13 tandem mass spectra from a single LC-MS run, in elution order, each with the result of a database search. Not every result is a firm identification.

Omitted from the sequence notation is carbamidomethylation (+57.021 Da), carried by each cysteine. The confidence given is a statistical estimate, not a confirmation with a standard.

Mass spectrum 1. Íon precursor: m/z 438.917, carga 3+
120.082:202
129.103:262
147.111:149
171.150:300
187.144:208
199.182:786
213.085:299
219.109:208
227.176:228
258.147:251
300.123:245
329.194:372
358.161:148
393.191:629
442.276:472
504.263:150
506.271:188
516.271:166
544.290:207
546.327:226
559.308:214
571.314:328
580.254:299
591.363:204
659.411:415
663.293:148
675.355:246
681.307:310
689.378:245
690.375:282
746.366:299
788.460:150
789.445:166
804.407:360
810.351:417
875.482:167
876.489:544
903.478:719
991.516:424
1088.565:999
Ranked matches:
  LIPDSVGKDIEK with an M+1 precursor (probable, 90%)
Matched intensity: 27% | Order not shown by the fragments: P3-D4, G7-K8, D9-E11
Peak identities: {"y1 +K": 147.11, "y4 +DIE": 504.26, "y6 +GK": 689.38, "y7 +V": 788.46, "y8 +S": 875.48, "y10(2+) +PD": 544.29, "b2 +LI": 227.18, "y1-H2O": 129.10, "y2-H2O": 258.15, "a2": 199.18, "y6 iso1": 690.38, "y8 iso1": 876.49}

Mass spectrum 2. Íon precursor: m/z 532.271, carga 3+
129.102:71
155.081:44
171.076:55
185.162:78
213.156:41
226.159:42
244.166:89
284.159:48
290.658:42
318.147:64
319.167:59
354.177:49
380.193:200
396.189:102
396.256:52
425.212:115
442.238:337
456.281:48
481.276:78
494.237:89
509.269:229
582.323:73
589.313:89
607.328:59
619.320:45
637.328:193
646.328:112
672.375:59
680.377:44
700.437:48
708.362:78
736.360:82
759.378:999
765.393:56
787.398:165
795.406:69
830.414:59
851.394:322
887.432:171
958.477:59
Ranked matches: no peptide assigned

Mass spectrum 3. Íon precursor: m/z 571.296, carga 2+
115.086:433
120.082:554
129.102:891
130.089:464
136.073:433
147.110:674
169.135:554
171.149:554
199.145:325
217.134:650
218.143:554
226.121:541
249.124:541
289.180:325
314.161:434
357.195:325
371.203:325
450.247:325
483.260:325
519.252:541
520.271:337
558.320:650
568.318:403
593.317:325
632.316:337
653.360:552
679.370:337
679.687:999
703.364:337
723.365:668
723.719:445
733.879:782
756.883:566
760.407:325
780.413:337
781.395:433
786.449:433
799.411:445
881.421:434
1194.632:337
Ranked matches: not identified

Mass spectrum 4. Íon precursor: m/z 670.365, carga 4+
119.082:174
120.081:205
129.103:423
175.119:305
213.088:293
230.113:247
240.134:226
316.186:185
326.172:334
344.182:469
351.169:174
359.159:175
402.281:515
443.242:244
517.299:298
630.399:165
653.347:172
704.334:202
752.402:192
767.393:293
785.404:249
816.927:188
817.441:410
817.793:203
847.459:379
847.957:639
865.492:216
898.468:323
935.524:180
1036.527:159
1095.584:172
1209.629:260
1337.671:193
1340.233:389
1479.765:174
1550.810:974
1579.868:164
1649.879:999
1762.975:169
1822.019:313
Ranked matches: unidentified

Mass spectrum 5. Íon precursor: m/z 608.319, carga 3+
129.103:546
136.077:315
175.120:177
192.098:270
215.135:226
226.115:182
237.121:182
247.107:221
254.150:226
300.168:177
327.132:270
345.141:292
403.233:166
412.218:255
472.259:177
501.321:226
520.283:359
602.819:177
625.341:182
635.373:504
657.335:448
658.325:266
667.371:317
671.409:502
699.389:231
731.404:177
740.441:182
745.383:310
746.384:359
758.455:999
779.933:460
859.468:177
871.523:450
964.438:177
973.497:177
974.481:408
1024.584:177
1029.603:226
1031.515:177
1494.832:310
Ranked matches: no reliable match

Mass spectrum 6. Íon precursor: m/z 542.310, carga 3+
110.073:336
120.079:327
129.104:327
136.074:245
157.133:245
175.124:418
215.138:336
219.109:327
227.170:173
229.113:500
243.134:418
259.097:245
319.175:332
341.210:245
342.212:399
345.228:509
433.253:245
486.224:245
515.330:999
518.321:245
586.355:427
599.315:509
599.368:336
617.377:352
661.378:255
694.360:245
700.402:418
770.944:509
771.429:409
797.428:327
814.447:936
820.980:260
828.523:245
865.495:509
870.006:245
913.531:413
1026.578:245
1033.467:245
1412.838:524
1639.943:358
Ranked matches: unidentified

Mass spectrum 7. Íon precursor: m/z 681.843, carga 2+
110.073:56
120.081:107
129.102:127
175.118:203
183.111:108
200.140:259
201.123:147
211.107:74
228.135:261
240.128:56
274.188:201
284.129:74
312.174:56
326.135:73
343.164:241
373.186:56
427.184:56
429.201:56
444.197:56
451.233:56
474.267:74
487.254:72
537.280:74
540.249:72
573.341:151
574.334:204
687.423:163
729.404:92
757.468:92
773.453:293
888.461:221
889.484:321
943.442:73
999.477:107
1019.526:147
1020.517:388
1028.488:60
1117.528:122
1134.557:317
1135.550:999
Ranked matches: no peptide assigned

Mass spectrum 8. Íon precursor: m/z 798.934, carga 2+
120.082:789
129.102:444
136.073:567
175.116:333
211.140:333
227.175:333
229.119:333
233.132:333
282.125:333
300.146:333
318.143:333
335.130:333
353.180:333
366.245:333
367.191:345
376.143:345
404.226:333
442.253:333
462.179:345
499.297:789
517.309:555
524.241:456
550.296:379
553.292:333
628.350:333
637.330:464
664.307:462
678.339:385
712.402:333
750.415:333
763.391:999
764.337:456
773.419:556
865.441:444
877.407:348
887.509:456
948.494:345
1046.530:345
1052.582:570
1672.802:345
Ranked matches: not identified

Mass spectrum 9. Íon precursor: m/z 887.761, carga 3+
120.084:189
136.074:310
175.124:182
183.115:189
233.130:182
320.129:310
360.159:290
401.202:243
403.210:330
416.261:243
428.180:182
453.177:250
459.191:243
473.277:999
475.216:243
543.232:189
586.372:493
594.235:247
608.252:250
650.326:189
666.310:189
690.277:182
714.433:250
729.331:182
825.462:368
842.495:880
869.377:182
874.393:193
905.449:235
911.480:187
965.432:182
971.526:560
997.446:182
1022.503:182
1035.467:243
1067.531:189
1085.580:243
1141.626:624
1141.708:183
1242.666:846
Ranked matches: not identified

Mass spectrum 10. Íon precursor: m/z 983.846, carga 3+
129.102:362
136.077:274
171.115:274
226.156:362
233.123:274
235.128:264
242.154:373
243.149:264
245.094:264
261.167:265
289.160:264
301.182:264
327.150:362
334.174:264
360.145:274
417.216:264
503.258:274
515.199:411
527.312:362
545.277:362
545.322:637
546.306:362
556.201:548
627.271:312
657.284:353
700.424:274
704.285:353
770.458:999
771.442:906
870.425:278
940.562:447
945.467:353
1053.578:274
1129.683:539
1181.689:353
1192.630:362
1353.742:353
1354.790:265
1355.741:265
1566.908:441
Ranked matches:
  AVAYYPDM[+15.9949]VNMIVLGDQLGIPKPFGPK (uncertain, 45%)
  AVAYYPDMVNM[+15.9949]IVLGDQLGIPKPFGPK (uncertain, 45%)
The doubt is over which residue is modified.
Peak identities, taking the likeliest candidate: {"y3 +GPK": 301.18, "y7": 770.46, "y9 +GI": 940.56, "y11 +QL": 1181.69, "y13 +GD": 1353.74, "b2 +AV": 171.12, "b3 +A": 242.15, "y1-H2O": 129.10, "y2-H2O": 226.16, "internal-VAY": 334.17, "Y immonium": 136.08}

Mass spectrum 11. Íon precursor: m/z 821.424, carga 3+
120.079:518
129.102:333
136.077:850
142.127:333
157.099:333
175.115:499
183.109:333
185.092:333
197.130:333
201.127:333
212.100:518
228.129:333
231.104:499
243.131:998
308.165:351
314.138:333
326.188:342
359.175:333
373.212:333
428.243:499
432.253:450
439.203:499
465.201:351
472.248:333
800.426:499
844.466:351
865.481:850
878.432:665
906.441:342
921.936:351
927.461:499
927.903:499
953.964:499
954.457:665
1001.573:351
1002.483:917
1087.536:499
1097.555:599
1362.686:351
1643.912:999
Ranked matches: unassigned

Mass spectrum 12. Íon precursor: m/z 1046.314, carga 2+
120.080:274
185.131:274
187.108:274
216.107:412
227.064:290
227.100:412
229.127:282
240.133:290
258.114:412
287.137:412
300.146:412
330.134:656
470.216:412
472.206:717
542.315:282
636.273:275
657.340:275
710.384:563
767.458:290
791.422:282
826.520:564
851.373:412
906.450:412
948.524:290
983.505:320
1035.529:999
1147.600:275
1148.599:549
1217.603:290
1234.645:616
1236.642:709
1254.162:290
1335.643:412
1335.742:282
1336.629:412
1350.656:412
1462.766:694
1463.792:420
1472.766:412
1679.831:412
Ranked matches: unidentified

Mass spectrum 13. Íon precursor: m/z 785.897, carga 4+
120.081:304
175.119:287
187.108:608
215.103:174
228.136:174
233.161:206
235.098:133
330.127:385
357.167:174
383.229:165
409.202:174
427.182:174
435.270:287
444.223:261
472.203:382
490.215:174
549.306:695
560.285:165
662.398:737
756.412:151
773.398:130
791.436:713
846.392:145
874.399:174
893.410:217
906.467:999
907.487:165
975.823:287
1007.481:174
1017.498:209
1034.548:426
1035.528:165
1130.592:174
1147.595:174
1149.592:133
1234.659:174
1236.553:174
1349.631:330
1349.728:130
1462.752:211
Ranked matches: no reliable match

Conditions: The sample was taken from Cyprinus carpio. Conditions of this sample: material: skin mucus; treatment: non-exposed control; group: non-exposed control. The proteins underwent trypsin digestion. Tandem mass spectra were obtained on TripleTOF 5600.